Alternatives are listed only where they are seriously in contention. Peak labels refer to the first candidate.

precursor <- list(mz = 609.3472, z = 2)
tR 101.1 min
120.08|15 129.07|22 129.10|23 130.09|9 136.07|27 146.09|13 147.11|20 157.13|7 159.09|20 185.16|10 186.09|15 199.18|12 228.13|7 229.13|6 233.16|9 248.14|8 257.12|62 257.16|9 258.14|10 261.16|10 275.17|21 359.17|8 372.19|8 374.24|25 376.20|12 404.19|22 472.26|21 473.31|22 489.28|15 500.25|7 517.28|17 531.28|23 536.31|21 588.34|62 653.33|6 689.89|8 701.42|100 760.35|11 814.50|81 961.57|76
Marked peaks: 147.11: y1 | 275.17: y2 | 374.24: y3 | 473.31: y4 | 588.34: y5 | 701.42: y6 | 814.50: y7 | 961.57: y8 | 129.07: b2 | 257.12: b3 | 404.19: b4 | 517.28: b5 | 129.10: y1-H2O | 130.09: y1-NH3 | 257.16: y2-H2O | 258.14: y2-NH3 | 536.31: y9-H2O^2 | 500.25: b5-NH3 | 229.13: a3 | 376.20: a4 | 489.28: a5 | 186.09: int(GQ) | 228.13: int(VQ) | 233.16: int(FL-CO) | 261.16: int(FL) | 120.08: Imm-F
Proposed peptides:
- AGQFLIDVVQK - confident, 99%
Mods: none; Elemental formula: C56H92N14O16; Theoretical neutral mass: 1216.6816 Da; Explained intensity: 79%; Cleavages seen: 9 of 10; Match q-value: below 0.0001

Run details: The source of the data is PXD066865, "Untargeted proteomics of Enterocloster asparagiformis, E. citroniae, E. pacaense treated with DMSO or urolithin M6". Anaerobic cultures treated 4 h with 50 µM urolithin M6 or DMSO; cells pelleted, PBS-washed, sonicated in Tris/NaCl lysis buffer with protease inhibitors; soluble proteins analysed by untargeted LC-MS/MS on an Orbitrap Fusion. Sample conditions: material: cell lysate; treatment: vehicle (DMSO); time: 4 h. The protein sample was treated with trypsin for digestion. Instrument used: Orbitrap Fusion.